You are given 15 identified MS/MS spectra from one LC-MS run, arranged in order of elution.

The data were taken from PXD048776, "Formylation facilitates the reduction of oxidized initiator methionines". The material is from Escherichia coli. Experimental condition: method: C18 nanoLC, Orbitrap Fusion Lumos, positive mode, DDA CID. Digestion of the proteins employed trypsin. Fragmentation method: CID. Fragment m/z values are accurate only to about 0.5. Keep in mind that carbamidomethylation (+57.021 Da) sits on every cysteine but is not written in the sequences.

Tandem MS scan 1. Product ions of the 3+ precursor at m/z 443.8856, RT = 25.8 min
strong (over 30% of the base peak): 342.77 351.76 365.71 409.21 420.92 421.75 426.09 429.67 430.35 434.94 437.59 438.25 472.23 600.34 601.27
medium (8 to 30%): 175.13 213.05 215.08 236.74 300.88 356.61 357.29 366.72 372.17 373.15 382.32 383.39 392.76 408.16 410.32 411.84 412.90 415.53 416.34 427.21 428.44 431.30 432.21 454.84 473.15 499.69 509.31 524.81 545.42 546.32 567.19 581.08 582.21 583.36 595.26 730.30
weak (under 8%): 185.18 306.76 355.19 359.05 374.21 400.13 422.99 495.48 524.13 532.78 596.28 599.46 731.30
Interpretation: VHENSYQPLDK
Confidence: high
Assigned peaks:
  600.34 y5
  472.23 y4
  365.71 b6²⁺
  429.67 b7²⁺
  438.25 p-H2O³⁺
  601.27 y5+i
  426.09 y7²⁺
  473.15 y4+i
  567.19 b5
  382.32 y6²⁺
  300.88 y5²⁺
  730.30 b6

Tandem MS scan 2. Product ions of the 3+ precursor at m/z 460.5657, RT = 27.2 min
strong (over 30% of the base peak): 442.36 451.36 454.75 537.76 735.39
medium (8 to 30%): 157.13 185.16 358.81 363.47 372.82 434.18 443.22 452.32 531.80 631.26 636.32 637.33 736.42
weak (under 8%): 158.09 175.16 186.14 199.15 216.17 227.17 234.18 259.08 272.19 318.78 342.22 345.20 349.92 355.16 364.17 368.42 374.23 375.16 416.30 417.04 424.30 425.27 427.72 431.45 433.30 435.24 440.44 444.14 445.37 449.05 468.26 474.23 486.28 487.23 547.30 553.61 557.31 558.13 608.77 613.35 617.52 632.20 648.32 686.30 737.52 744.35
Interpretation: KDDGNTIM[Dioxidation]VVQK
Confidence: fairly high
Assigned peaks:
  372.82 b7²⁺
  636.32 y5
  637.33 y5+i
  631.26 b6
  632.20 b6+i
  375.16 y6²⁺
  416.30 b4

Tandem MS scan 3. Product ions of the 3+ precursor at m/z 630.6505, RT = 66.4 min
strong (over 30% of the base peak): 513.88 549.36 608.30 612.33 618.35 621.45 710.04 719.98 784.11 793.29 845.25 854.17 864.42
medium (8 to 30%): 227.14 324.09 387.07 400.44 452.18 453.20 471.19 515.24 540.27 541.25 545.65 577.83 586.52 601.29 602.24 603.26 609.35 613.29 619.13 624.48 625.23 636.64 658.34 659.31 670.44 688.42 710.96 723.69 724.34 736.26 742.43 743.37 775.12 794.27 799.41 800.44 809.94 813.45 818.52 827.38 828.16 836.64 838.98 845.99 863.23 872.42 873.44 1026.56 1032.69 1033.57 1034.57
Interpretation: SLATAAGAVAGGVAGQGVQSAM[Oxidation]
Confidence: fairly high
Assigned peaks:
  854.17 b21-H2O²⁺
  793.29 y8
  719.98 b18²⁺
  549.36 b14²⁺
  608.30 y6
  513.88 b13²⁺
  784.11 b19²⁺
  864.42 y9
  827.38 b20²⁺
  863.23 b21²⁺
  452.18 y4
  324.09 y3
  794.27 y8+i
  742.43 b9
  813.45 b10
  577.83 b15²⁺
  670.44 b17²⁺
  609.35 y6+i
  515.24 b6
  1026.56 b13
  736.26 y7
  743.37 b9+i

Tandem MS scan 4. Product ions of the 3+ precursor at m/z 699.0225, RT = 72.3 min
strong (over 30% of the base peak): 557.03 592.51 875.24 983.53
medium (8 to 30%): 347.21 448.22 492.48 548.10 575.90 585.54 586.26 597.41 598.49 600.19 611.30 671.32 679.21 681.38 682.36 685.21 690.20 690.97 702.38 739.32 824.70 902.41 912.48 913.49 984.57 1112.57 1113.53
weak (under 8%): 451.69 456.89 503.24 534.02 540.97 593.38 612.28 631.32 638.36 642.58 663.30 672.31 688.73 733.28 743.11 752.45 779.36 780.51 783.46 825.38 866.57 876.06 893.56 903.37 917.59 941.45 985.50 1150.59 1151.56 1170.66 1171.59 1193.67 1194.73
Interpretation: ILM[Oxidation]EQAPIAPIYQYTN[Deamidated]GR
Confidence: fairly high
Assigned peaks:
  557.03 y9²⁺
  983.53 b9
  592.51 y10²⁺
  875.24 b15²⁺
  984.57 b9+i
  824.70 b14²⁺
  1112.57 y9
  1113.53 y9+i
  912.48 b8
  902.41 y7
  679.21 b12²⁺
  611.30 y5
  448.22 y4
  492.48 b9²⁺
  347.21 y3
  702.38 b6
  913.49 b8+i
  739.32 y6
  597.41 b11²⁺
  903.37 y7+i
  540.97 b10²⁺
  631.32 b5
  612.28 y5+i
  1193.67 b11
  503.24 b4
  1194.73 b11+i
  451.69 y7²⁺
  743.11 b13²⁺

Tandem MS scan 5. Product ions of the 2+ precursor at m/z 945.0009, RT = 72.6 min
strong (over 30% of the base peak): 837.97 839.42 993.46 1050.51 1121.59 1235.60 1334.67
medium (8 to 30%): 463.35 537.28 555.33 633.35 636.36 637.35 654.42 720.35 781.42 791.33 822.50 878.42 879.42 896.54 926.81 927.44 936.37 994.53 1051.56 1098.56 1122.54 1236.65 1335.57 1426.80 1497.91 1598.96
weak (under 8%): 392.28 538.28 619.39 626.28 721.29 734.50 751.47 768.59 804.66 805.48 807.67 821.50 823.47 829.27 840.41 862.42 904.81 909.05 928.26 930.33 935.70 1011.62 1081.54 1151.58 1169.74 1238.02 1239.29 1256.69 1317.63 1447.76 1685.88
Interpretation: TILNLVNAGN[Deamidated]SASGLATSGK
Confidence: high
Assigned peaks:
  1235.60 y14
  1050.51 y12
  1334.67 y15
  1121.59 y13
  837.97 y18²⁺
  993.46 y11
  839.42 b8
  1236.65 y14+i
  822.50 b8-NH3
  791.33 y9
  1051.56 y12+i
  720.35 y8
  878.42 y10
  654.42 b6
  637.35 b6-NH3
  1335.57 y15+i
  1497.91 b16
  896.54 b9
  1098.56 b11
  463.35 y5
  555.33 b5
  633.35 y7
  537.28 b5-H2O
  781.42 y17²⁺
  1122.54 y13+i
  1426.80 b15
  636.36 b6-H2O
  1598.96 b17
  392.28 y4
  1447.76 y16
  840.41 b8+i
  1169.74 b12
  751.47 b7-NH3
  821.50 b8-H2O
  721.29 y8+i
  1011.62 b10
  823.47 b8-NH3+i
  768.59 b7
  1151.58 b12-H2O
  1317.63 y15-NH3
  1256.69 b13
  1685.88 b18
  1081.54 b11-NH3
  626.28 a6

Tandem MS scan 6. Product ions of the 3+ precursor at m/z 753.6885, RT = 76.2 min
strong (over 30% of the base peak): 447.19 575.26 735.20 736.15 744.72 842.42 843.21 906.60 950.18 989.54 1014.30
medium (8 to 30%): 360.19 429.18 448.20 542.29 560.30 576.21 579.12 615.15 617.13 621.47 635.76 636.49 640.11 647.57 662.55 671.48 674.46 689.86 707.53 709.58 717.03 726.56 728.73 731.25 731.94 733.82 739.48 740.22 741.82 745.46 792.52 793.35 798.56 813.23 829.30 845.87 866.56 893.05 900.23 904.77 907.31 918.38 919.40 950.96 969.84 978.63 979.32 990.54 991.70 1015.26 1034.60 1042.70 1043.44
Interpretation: ALCDEHGIM[Oxidation]LIADEVQSGAGR with an M+1 precursor
Confidence: high
Assigned peaks:
  1014.30 b19²⁺
  950.18 b17²⁺
  906.60 b16²⁺
  447.19 y5
  575.26 y6
  842.42 b15²⁺
  989.54 y10
  978.63 b18²⁺
  360.19 y4
  918.38 y9
  674.46 y7
  1042.70 b20²⁺
  990.54 y10+i
  429.18 y5-H2O
  576.21 y6+i
  1043.44 b9
  448.20 y5+i
  919.40 y9+i

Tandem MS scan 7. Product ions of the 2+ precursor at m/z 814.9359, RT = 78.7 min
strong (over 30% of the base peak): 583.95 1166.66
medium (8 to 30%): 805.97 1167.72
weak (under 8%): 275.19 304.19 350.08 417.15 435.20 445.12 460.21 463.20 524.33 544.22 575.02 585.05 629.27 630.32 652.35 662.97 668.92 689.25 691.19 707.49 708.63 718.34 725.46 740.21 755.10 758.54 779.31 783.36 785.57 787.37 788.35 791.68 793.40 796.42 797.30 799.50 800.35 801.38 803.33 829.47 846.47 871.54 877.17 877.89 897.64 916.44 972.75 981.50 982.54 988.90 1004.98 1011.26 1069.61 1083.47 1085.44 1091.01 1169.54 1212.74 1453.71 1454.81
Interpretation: EYGLPPTAGLGIGIDR
Confidence: high
Assigned peaks:
  583.95 y12²⁺
  1166.66 y12
  1167.72 y12+i
  805.97 p-H2O²⁺
  800.35 y8
  668.92 y14²⁺
  725.46 y7-H2O
  463.20 b4
  435.20 a4
  630.32 y6
  350.08 b3
  1069.61 y11
  460.21 y4
  1169.54 b12
  445.12 b4-H2O
  1454.81 b15
  275.19 b2-H2O
  829.47 b8

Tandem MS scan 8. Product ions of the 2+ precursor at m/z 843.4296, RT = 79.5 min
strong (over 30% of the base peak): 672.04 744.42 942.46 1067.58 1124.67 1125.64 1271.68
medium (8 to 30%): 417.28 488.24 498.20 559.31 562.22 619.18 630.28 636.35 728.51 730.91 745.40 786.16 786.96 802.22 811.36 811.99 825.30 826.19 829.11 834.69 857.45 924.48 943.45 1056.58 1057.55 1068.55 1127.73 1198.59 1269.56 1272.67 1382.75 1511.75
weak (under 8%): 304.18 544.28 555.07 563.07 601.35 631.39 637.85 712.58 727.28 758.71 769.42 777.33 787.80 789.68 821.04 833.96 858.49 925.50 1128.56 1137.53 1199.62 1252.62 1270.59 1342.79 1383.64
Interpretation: N[Deamidated]DIAM[Oxidation]GPLINAAALER
Confidence: high
Assigned peaks:
  1124.67 y11
  744.42 y7
  672.04 y13²⁺
  1067.58 y10
  1125.64 y11+i
  942.46 b9
  1271.68 y12
  636.35 y12²⁺
  562.22 b5
  488.24 y4
  786.16 y15²⁺
  630.28 y6
  857.45 y8
  745.40 y7+i
  1198.59 b12
  417.28 y3
  811.36 b8-H2O
  728.51 y14²⁺
  559.31 y5
  1068.55 y10+i
  924.48 b9-H2O
  1269.56 b13
  834.69 p-H2O²⁺
  1382.75 b14
  619.18 b6
  1056.58 b10
  1511.75 b15
  943.45 b9+i
  1272.67 y12+i
  304.18 y2
  1342.79 y13
  601.35 b6-H2O
  1199.62 b12+i
  1270.59 b13+i
  631.39 y6+i
  1252.62 b13-NH3
  858.49 y8+i
  727.28 y7-NH3
  1383.64 b14+i
  544.28 b5-H2O

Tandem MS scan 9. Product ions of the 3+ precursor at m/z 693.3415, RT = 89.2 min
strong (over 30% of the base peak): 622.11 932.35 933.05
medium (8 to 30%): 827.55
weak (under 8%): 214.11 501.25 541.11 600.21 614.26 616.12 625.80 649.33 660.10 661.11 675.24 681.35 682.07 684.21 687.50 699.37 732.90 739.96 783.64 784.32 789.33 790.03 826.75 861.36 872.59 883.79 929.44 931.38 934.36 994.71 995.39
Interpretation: GSQIDVVEM[Oxidation]FDQVIPAADK
Confidence: fairly high
Assigned peaks:
  739.96 y13²⁺
  732.90 b13²⁺
  614.26 y6
  699.37 b7

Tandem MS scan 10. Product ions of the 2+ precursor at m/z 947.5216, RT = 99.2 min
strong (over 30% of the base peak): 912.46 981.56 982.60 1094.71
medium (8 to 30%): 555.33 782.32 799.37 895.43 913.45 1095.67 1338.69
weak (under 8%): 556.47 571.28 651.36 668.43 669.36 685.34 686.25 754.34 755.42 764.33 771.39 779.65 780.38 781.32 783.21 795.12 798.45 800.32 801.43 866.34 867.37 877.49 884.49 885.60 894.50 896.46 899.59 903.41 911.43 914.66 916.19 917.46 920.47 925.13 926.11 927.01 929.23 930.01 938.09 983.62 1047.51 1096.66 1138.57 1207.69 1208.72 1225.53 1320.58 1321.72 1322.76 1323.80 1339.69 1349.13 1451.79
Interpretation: LNDVEDILPESLPLGIR with an M+1 precursor
Confidence: high
Assigned peaks:
  981.56 y9
  982.60 y9+i
  912.46 b8
  1094.71 y10
  555.33 y5
  895.43 b8-NH3
  799.37 b7
  1095.67 y10+i
  913.45 b8+i
  1338.69 b12
  782.32 b7-NH3
  1339.69 b12+i
  668.43 y6
  1322.76 y12
  781.32 b7-H2O
  896.46 b8-NH3+i
  894.50 b8-H2O
  800.32 b7+i
  1320.58 b12-H2O
  755.42 y7
  556.47 y5+i
  686.25 b6
  938.09 p-H2O²⁺
  783.21 b7-NH3+i
  1138.57 b10
  1451.79 y13
  1225.53 b11
  1207.69 y11
  1323.80 y12+i
  1208.72 y11+i
  771.39 a7
  571.28 b5

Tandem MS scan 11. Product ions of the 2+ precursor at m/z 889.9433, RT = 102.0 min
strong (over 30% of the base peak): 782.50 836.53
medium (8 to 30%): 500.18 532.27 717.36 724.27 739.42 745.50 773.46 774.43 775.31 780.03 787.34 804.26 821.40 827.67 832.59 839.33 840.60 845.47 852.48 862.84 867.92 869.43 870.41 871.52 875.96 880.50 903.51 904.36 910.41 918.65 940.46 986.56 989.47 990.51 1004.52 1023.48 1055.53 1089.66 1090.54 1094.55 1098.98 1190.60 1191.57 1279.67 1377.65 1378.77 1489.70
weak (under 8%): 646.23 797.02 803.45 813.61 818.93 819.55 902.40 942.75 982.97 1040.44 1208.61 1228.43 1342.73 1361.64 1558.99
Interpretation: GTEIVANAIADSEAFSIA
Confidence: high
Assigned peaks:
  910.41 y9
  869.43 b9
  1055.53 b11
  1279.67 y13
  940.46 b10
  1023.48 y10
  1489.70 b15
  724.27 y7
  1191.57 y12-NH3
  839.33 y8
  1190.60 y12-H2O
  739.42 b8-NH3
  1094.55 y11
  870.41 b9+i
  500.18 b5
  1361.64 y14-NH3
  1208.61 y12
  1342.73 b14

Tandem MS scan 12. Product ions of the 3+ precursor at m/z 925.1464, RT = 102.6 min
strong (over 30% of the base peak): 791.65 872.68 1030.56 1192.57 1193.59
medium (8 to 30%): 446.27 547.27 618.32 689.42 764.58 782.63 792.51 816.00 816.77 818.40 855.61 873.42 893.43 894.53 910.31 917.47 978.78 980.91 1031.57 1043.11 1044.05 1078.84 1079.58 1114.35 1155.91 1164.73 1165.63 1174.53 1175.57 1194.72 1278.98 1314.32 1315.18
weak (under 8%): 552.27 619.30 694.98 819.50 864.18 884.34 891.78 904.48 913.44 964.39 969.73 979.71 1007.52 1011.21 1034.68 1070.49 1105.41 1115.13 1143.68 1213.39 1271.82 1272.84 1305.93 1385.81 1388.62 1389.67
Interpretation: LVTYQTDAN[Deamidated]GQPVNQILVEAATDIAK
Confidence: fairly high
Other possibilities: LVTYQ[Deamidated]TDANGQPVNQILVEAATDIAK [very low]
The fragments leave the site open.
Assigned peaks (best match):
  791.65 y15²⁺
  1192.57 b11
  872.68 b16²⁺
  1193.59 b11+i
  1030.56 y10
  1164.73 b22²⁺
  1031.57 y10+i
  818.40 y8
  689.42 y7
  978.78 b18²⁺
  1114.35 b21²⁺
  1078.84 b20²⁺
  547.27 y5
  618.32 y6
  782.63 y15-H2O²⁺
  1314.32 b25²⁺
  1278.98 b24²⁺
  1043.11 b19²⁺
  1175.57 b11-NH3
  816.00 b15²⁺
  1174.53 b11-H2O
  446.27 y4
  917.47 y9
  855.61 y16²⁺
  1007.52 b9
  1388.62 b13
  819.50 y8+i
  619.30 y6+i
  694.98 b13²⁺
  1271.82 y12
  1389.67 b13+i
  1143.68 y11
  1272.84 y12+i
  1385.81 y13

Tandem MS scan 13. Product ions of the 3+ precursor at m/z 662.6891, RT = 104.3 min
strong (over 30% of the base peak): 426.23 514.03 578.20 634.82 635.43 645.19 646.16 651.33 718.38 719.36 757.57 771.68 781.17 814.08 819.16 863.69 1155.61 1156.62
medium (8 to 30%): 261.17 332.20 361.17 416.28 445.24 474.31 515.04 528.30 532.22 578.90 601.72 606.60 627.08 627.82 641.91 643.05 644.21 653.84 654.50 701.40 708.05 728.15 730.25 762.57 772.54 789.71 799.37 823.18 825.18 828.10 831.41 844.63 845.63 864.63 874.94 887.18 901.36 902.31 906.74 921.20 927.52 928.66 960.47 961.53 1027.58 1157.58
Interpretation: AILQPEQFVEIGESLANK
Confidence: high
Assigned peaks:
  718.38 y7
  819.16 b15-H2O²⁺
  634.82 b11²⁺
  863.69 b16²⁺
  781.17 y14²⁺
  1155.61 b10
  578.20 b10²⁺
  719.36 y7+i
  771.68 b14²⁺
  426.23 b4
  1156.62 b10+i
  514.03 b9²⁺
  654.50 b12-H2O²⁺
  831.41 y8
  445.24 y4
  532.22 y5
  960.47 y9
  332.20 y3
  701.40 y7-NH3
  728.15 b13²⁺
  416.28 y8²⁺
  927.52 b8
  828.10 b15²⁺
  901.36 y16²⁺
  762.57 b14-H2O²⁺ or b7-H2O
  261.17 y2

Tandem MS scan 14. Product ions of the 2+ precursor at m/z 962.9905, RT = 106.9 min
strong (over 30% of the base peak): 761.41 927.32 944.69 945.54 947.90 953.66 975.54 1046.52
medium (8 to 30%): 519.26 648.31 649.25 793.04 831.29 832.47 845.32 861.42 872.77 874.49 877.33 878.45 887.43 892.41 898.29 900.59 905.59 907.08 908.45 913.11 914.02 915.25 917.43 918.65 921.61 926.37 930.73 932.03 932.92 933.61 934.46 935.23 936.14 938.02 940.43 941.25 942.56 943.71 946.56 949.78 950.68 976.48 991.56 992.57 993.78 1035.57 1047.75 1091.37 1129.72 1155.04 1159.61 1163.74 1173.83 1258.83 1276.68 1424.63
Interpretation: LFFDNQLATLLEDQEK with an M+1 precursor
Confidence: high
Assigned peaks:
  1046.52 y9
  953.66 p-H2O²⁺
  761.41 y6
  975.54 y8
  874.49 y7
  861.42 b7-NH3
  832.47 y14²⁺
  1159.61 y10
  648.31 y5
  1163.74 b10
  519.26 y4
  976.48 y8+i
  878.45 b7
  649.25 y5+i
  1276.68 b11

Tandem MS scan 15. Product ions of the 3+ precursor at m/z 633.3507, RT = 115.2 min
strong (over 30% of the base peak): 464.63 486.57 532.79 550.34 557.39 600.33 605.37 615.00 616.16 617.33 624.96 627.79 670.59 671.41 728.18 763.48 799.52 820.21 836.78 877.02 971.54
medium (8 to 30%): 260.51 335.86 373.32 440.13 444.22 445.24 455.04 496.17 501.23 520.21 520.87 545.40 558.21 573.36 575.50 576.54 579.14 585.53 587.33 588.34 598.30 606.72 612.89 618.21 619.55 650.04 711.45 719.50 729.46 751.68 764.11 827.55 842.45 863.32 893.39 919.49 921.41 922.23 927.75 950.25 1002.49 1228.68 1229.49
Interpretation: LLEDEELEQEIIALIK
Confidence: high
Assigned peaks:
  728.18 b12²⁺
  615.00 b10²⁺
  820.21 b14²⁺
  671.41 b11²⁺
  763.48 b13²⁺
  799.52 y7
  557.39 y5
  836.78 y14²⁺
  486.57 b8²⁺
  550.34 b9²⁺
  600.33 b5
  971.54 b8
  464.63 y8²⁺
  670.59 y6
  627.79 p-H2O³⁺
  729.46 b6
  927.75 y8
  444.22 y4
  842.45 b7
  650.04 y11²⁺
  711.45 b6-H2O
  558.21 y5+i
  335.86 y6²⁺
  1228.68 b10
  1229.49 b10+i
  373.32 y3
  585.53 y10²⁺
  893.39 y15²⁺